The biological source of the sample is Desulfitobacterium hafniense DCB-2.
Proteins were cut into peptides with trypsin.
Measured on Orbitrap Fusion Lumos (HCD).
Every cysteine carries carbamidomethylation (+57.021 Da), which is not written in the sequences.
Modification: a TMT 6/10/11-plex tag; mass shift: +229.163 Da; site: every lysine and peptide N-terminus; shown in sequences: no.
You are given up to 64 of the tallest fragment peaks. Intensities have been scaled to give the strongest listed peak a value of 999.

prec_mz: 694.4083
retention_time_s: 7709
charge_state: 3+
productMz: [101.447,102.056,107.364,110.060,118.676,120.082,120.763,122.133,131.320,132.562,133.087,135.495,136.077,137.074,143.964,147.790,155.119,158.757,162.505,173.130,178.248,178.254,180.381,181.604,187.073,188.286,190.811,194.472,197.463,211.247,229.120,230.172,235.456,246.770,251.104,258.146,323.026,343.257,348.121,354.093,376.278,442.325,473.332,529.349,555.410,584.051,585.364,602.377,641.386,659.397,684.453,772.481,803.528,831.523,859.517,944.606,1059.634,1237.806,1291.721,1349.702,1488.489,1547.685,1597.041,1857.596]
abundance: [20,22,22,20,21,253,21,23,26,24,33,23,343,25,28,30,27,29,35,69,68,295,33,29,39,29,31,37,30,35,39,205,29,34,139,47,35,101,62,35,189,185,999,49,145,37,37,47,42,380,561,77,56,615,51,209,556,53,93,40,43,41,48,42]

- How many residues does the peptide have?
  A total of 14 residues.

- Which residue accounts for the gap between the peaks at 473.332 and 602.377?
  The match is glutamate (E): gap 129.045, residue mass 129.043.

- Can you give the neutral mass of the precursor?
  The m/z less the proton mass (1.00728), all multiplied by 3, is 2080.203 Da.

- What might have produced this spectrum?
  LVLEFIDYSLGEPK (99%)

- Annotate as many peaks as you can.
  376.278 y1, 473.332 y2, 602.377 y3, 659.397 y4, 772.481 y5, 859.517 y6, 343.257 b1, 442.325 b2, 555.410 b3, 684.453 b4, 831.523 b5, 944.606 b6, 1059.634 b7, 641.386 y4-18, 1291.721 b9-18, 803.528 a5, 187.073 int GE, 229.120 int ID, 251.104 int YS, 258.146 int SLG, 102.056 imm. E, 120.082 imm. F, 136.077 imm. Y, 230.172 intact tag

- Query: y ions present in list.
  y1, y2, y3, y4, y5 and y6.

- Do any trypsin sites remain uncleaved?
  No site was missed.

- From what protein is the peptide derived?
  DNA-directed RNA polymerase subunit beta (rpoB, B8G1V8), residues 60 to 73.

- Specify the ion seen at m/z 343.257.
  m/z 343.257, ion b1, the first residue (L), charge 1+.